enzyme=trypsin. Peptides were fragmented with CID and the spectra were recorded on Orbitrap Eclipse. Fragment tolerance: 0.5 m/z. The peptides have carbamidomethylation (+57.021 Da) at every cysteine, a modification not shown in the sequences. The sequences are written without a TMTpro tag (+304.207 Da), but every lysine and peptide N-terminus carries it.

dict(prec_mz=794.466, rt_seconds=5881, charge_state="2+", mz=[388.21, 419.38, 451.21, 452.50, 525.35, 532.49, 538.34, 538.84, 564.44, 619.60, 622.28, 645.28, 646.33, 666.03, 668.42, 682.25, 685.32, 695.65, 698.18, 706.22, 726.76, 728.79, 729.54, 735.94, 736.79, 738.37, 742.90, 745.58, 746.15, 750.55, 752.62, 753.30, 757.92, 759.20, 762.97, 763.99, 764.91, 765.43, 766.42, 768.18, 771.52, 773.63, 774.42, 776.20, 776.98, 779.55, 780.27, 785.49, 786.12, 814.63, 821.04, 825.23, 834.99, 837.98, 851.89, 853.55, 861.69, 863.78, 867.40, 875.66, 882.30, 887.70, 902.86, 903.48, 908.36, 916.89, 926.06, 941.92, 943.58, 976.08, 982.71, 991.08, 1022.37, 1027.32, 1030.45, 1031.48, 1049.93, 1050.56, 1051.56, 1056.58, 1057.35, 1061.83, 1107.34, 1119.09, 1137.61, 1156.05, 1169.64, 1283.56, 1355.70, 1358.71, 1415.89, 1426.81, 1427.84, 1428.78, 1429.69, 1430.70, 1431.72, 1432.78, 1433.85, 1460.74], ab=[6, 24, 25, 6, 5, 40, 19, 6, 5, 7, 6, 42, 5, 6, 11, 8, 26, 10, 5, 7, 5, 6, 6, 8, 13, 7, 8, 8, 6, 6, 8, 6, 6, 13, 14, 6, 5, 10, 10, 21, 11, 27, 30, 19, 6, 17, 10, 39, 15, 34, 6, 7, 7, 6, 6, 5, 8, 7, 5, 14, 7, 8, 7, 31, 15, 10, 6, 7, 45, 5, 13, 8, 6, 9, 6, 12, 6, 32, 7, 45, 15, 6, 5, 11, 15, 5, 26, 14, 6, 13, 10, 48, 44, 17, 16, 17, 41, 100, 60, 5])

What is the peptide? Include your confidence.
* NILEEFSK (very high, 99%)

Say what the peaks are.
m/z 1056.58: y6+
m/z 943.58: y5+
m/z 645.28: b3+
m/z 532.49: b2+
m/z 785.49: p-H2O++
m/z 814.63: y4+
m/z 1050.56: b6+
m/z 903.48: b5+
m/z 774.42: b4+
m/z 1169.64: y7+
m/z 685.32: y3+
m/z 451.21: y1+
m/z 419.38: b1+
m/z 538.34: y2+
m/z 1137.61: b7+
m/z 668.42: y3-NH3+
m/z 1051.56: b6+ iso1
m/z 646.33: b3+ iso1

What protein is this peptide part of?
Heterogeneous nuclear ribonucleoprotein Q (Hnrnpr, Q8VHM5), residues 261 to 268.